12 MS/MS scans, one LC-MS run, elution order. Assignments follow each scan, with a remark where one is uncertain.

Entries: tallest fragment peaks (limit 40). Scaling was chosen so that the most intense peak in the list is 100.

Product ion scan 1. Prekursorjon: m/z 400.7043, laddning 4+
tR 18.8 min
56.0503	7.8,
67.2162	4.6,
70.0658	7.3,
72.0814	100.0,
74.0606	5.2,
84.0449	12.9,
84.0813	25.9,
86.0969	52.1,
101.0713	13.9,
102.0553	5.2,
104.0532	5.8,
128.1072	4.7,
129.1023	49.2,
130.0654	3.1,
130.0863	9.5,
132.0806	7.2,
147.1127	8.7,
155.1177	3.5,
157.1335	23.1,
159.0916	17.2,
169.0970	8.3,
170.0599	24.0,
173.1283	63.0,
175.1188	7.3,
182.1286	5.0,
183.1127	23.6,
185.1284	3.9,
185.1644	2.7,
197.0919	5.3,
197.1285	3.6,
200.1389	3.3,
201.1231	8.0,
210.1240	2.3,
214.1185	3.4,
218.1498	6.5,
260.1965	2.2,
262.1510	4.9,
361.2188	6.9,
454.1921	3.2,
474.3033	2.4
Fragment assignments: none made
Call: unidentified

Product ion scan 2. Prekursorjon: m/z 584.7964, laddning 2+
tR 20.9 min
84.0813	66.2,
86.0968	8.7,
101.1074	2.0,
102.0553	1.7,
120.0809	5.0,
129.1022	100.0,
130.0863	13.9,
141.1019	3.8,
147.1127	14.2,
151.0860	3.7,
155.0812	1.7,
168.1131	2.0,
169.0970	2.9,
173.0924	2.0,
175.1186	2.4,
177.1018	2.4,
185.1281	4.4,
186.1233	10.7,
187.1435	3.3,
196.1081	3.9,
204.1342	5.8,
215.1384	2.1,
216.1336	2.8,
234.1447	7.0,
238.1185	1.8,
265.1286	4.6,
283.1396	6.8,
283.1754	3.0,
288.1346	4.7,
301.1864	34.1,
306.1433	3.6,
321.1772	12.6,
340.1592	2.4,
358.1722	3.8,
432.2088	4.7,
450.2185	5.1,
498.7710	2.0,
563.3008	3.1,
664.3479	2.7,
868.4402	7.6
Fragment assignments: none made
Call: unassigned

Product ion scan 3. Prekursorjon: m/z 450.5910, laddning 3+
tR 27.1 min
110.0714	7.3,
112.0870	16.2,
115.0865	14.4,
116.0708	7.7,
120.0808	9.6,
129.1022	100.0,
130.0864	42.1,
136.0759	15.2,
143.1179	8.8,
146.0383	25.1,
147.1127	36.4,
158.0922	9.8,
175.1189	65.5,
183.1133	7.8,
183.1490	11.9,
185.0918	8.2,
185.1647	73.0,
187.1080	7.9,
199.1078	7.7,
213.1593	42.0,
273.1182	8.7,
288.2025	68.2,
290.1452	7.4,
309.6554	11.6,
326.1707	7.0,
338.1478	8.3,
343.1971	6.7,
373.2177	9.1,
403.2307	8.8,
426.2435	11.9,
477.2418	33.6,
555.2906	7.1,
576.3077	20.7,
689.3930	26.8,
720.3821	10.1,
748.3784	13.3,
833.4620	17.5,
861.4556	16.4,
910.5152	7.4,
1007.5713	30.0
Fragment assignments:
  147.1127 y1 +K
  910.5152 y7
  1007.5713 y8 +P
  343.1971 b3 +KVD
  129.1022 y1-H2O
  130.0864 y1-NH3
  326.1707 b3-NH3
  112.0870 immonium R-NH3
  120.0808 immonium F
  136.0759 immonium Y
Call: KVDPSYRPFLK
ID confidence: leaning
Not ruled out: none close

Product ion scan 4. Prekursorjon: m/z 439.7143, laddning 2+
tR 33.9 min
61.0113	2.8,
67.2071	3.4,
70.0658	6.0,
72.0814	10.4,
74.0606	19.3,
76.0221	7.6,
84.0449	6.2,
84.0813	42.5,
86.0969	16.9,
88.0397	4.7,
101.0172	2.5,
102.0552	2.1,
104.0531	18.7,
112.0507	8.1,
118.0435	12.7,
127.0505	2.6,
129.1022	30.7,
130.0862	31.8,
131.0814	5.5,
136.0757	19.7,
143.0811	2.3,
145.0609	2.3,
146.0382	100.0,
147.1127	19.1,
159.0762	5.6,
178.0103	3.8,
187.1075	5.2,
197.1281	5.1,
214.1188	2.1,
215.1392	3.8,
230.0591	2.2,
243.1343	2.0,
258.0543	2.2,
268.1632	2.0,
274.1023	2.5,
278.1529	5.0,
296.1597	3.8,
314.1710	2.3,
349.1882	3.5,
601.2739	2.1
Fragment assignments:
  147.1127 y1 +K
  278.1529 y2 +M
  601.2739 b5
  129.1022 y1-H2O
  130.0862 y1-NH3
  70.0658 immonium P
  84.0449 immonium E-H2O
  84.0813 immonium K-NH3
  102.0552 immonium E
  104.0531 immonium M
Call: SPERMMK
ID confidence: doubtful
Not ruled out: none close

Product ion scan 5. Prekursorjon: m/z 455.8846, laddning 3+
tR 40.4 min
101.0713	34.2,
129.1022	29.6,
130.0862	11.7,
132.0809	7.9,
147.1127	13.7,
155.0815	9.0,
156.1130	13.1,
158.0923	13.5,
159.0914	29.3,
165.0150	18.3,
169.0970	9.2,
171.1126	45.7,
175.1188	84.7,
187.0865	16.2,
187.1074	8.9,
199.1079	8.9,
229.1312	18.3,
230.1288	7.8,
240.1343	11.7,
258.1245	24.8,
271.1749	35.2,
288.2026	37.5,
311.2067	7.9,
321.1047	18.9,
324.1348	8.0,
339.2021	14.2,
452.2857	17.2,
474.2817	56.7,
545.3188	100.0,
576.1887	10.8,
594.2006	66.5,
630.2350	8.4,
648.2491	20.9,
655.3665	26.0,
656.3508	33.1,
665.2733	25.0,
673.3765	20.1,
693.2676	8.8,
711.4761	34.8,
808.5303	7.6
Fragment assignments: none made
Call: unidentified

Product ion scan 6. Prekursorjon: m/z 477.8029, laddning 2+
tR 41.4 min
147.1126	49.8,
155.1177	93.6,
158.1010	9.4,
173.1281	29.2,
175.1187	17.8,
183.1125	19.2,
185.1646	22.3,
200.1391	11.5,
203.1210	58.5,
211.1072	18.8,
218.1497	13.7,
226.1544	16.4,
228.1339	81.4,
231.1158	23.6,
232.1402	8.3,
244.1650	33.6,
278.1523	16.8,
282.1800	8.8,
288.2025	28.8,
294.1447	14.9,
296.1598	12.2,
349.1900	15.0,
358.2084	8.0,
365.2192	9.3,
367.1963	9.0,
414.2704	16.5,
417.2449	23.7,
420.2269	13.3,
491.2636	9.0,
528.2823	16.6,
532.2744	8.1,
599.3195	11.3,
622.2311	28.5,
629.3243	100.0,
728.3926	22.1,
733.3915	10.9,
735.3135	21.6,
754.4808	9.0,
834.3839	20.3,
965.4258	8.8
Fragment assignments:
  147.1126 y1 +K
  218.1497 y2 +A
  414.2704 y4 +PV
  754.4808 y7 +LVQ
  200.1391 y2-H2O
  183.1125 b2-H2O
  173.1281 a2
Call: SILVQPVAK
ID confidence: leaning
Not ruled out: none close
Likely co-fragmented peptide: LNVPDEIR [z=2] - y1 175.1187, b2 228.1339, y2 288.2025, y3 417.2449, y4 532.2744, y5 629.3243, y6 728.3926

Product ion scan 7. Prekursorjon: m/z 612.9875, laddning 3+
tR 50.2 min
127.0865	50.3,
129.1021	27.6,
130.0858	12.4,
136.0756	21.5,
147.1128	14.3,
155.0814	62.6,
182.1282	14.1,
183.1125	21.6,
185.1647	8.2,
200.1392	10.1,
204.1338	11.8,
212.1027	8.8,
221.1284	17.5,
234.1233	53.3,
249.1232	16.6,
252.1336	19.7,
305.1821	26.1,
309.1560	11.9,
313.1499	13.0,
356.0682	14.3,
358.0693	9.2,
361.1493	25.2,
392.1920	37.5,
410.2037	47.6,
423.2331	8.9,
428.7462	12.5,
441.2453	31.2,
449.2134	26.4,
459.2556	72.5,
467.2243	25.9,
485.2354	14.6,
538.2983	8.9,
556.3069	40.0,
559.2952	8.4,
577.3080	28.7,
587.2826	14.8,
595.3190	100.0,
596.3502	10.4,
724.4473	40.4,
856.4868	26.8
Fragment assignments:
  147.1128 y1 +K
  856.4868 y7
  428.7462 y7++
  129.1021 y1-H2O
  130.0858 y1-NH3
  587.2826 b5-H2O
  200.1392 a2
Call: QVTFEFGTAPNKEQLK
ID confidence: tentative
Not ruled out: none close

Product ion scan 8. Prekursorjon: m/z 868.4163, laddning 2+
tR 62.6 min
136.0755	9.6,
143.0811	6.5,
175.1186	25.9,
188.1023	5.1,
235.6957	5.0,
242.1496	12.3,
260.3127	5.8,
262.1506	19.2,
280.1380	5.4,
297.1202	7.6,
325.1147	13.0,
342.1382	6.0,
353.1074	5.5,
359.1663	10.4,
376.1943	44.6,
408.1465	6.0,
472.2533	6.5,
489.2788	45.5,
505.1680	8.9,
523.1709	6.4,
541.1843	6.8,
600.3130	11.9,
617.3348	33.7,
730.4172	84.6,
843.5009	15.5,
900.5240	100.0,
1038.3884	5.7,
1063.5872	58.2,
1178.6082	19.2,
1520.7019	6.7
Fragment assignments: none made
Call: unidentified

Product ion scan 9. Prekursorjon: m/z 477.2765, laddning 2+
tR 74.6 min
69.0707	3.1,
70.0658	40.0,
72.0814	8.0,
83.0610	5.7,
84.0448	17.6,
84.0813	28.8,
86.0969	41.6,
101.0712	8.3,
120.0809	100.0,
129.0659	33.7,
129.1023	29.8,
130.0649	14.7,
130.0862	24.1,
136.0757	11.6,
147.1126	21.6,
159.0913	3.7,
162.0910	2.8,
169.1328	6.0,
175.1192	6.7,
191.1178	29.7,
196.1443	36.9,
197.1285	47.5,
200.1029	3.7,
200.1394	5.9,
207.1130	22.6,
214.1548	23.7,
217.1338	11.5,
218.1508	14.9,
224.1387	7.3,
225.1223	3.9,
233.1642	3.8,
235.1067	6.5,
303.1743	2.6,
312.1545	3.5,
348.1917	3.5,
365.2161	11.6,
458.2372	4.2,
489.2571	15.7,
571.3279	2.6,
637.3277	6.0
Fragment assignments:
  147.1126 y1 +K
  218.1508 y2 +A
  365.2161 y3 +F
  129.1023 y1-H2O
  130.0862 y1-NH3
  200.1394 y2-H2O
  348.1917 y3-NH3
  224.1387 b2-H2O
  225.1223 b2-NH3
  312.1545 b3-NH3
  458.2372 b4-H2O
  571.3279 b5-H2O
  101.0712 a1
  214.1548 a2
  207.1130 internal-SF-CO
  235.1067 internal-SF
  84.0448 immonium Q-NH3
  84.0813 immonium K-NH3
  86.0969 immonium L/I
  120.0809 immonium F
Call: QISFLFAK
ID confidence: tentative
Not ruled out: none close

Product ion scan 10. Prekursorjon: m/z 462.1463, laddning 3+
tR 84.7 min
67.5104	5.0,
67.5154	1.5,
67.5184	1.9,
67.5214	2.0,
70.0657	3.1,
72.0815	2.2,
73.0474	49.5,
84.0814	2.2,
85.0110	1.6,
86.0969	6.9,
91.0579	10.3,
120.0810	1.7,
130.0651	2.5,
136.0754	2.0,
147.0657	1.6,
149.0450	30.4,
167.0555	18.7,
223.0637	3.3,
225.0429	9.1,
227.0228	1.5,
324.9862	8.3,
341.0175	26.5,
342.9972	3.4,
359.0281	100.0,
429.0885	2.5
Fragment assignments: none made
Call: no reliable match

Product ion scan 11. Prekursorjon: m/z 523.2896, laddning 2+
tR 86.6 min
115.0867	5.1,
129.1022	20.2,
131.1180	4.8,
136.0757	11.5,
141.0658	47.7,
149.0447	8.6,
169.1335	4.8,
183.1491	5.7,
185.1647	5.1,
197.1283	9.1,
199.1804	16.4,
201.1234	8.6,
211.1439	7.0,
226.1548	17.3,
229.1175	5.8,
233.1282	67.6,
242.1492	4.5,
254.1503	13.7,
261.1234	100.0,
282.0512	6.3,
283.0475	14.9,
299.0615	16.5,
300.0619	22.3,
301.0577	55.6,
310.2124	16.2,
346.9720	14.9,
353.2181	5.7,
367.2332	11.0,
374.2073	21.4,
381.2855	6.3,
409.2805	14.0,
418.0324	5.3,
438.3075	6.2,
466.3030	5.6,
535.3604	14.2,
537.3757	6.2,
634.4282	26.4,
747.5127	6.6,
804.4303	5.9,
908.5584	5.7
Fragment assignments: none made
Call: no reliable match

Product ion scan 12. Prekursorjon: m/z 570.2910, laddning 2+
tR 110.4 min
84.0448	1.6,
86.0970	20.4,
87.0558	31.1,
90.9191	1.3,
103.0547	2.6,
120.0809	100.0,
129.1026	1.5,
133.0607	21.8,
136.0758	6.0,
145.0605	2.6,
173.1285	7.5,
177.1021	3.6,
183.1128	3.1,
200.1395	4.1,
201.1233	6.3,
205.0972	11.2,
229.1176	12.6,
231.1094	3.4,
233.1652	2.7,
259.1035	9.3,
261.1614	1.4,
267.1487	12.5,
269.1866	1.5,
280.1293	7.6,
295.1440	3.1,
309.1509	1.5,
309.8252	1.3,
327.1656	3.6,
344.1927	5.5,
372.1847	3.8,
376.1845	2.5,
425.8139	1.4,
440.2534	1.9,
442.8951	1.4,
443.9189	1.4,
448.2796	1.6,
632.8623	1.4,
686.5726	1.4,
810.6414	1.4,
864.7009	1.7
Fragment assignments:
  133.0607 y2 +GG
  280.1293 y3 +F
  145.0605 b2 +GS
  259.1035 b3 +N
  372.1847 b4 +I
  231.1094 a3
  344.1927 a4
  177.1021 internal-FG-CO
  201.1233 internal-ID-CO
  205.0972 internal-FG
  229.1176 internal-ID
  233.1652 internal-LF-CO
  261.1614 internal-LF
  267.1487 internal-FF-CO
  295.1440 internal-FF
  376.1845 internal-DLF
  86.0970 immonium L/I
  87.0558 immonium N
  120.0809 immonium F
Call: GSNIIDLFFGG
ID confidence: tentative
Not ruled out: none close

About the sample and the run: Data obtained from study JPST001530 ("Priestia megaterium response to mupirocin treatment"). Species: Priestia megaterium NBRC 15308 = ATCC 14581. Experimental condition: strain: NBRC 15308 (ATCC 14581). Proteolytic enzyme: trypsin. Data acquired on Q Exactive.